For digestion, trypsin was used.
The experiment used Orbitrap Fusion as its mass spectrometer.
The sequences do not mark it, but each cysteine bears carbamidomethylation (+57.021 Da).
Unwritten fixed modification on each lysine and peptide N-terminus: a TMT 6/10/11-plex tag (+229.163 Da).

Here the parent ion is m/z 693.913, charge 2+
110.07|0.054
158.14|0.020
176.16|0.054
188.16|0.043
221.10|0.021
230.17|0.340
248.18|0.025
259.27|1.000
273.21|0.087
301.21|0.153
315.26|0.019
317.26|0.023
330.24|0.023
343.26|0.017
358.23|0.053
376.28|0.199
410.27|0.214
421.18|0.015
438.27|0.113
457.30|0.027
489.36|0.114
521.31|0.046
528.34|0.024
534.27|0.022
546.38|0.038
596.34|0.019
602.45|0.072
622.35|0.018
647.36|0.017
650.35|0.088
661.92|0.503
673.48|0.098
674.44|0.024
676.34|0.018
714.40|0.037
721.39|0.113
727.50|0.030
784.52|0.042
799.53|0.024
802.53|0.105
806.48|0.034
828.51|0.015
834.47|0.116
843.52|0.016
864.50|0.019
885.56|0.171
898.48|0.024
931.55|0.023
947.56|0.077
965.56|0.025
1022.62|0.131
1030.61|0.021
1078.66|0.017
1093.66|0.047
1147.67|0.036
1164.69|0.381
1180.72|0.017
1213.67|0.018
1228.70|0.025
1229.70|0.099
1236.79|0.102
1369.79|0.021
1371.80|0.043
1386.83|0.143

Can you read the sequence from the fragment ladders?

The precursor ion (m/z 693.913, charge 2+) has a neutral mass of 1385.811 Da.

y ladder, read from the C-terminal end, beginning with water plus a proton (19.018):
y1 376.28: +357.26 = K(+229.16)
y2 489.36: +113.08 = L/I
y3 602.45: +113.09 = L/I
y4 673.48: +71.03 = A
y5 802.53: +129.05 = E
From the last y ion to the whole peptide (MH+): 584.29 = a stretch of undetermined residues

b series (read from the N-terminus; start 1.007, a proton):
b1 301.21: +300.20 = A with the terminal +229.16
b2 438.27: +137.06 = H

From b 438.27, y 802.53 and the neutral mass: 147.03 = M(+15.99)

It matches AHM(+15.99)EALLK, which is 1385.811 Da by calculation. The mass differences alone cannot distinguish L from I.

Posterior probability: 99%
Fragment annotation:
* 661.92 = precursor-CH4SO²⁺
* 230.17 = intact tag
* 410.27 = a2
* 376.28 = y1
* 885.56 = y6-CH4SO
* 301.21 = b1
* 1386.83 = precursor
* 1022.62 = y7-CH4SO
* 834.47 = b6-CH4SO
* 489.36 = y2
* 438.27 = b2
* 721.39 = b5-CH4SO
* 802.53 = y5
* 673.48 = y4
* 650.35 = b4-CH4SO
* 273.21 = a1
* 947.56 = b7-CH4SO
* 602.45 = y3
* 110.07 = H immonium
* 521.31 = b3-CH4SO
* 784.52 = y5-H2O
* 931.55 = y6-H2O